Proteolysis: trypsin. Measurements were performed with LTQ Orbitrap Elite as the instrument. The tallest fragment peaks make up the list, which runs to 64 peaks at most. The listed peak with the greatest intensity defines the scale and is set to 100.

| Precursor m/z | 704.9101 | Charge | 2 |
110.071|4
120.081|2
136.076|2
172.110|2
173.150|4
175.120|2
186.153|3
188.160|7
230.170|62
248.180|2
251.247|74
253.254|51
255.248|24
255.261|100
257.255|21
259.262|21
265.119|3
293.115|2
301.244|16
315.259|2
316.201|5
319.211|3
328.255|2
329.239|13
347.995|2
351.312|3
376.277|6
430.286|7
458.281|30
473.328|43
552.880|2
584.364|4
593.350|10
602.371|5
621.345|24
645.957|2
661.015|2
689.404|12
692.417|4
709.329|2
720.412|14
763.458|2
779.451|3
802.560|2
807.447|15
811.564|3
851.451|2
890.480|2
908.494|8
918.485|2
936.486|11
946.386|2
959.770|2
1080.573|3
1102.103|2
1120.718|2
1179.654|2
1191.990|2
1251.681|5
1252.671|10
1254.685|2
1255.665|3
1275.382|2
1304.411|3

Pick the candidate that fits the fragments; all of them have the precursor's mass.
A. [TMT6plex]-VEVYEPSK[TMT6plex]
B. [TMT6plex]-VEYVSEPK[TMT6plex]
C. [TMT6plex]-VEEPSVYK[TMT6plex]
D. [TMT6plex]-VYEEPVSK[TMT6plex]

It's B: [TMT6plex]-VEYVSEPK[TMT6plex]. Count the b and y ions that match: 6 for A, 11 for B, 4 for C and 4 for D.

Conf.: near certain
Interpreted peaks:
376.277 → y1
473.328 → y2
602.371 → y3
689.404 → y4
1080.573 → y7
329.239 → b1
458.281 → b2
621.345 → b3
720.412 → b4
807.447 → b5
936.486 → b6
584.364 → y3-H2O
918.485 → b6-H2O
301.244 → a1
430.286 → a2
593.350 → a3
692.417 → a4
779.451 → a5
908.494 → a6
136.076 → immonium Y
230.170 → intact tag